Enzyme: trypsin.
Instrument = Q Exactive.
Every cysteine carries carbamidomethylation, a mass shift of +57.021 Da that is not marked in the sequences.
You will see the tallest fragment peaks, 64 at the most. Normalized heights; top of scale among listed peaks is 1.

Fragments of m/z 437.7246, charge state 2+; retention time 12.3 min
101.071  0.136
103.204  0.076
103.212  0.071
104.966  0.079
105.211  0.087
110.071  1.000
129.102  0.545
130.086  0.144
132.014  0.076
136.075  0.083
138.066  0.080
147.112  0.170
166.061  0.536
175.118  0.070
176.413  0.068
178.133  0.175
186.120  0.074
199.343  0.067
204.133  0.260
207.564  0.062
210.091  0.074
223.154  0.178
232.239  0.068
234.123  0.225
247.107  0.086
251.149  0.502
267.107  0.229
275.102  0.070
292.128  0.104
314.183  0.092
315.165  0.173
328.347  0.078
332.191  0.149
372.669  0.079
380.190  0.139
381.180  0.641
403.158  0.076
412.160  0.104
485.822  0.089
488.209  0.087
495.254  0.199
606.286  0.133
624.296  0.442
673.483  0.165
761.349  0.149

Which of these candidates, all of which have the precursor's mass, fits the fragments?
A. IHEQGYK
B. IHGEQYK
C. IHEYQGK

Answer: C, IHEYQGK. Matched b and y ions per candidate: 7 for A, 5 for B and 9 for C.

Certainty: almost certain, 99%
Peak identities: 147.112 (y1) | 204.133 (y2) | 332.191 (y3) | 495.254 (y4) | 624.296 (y5) | 761.349 (y6) | 381.180 (y6(2+)) | 251.149 (b2) | 380.190 (b3) | 129.102 (y1-18) | 130.086 (y1-17) | 314.183 (y3-18) | 315.165 (y3-17) | 606.286 (y5-18) | 372.669 (y6-17(2+)) | 223.154 (a2) | 267.107 (int HE) | 292.128 (int YQ) | 101.071 (Imm-Q) | 110.071 (Imm-H) | 136.075 (Imm-Y)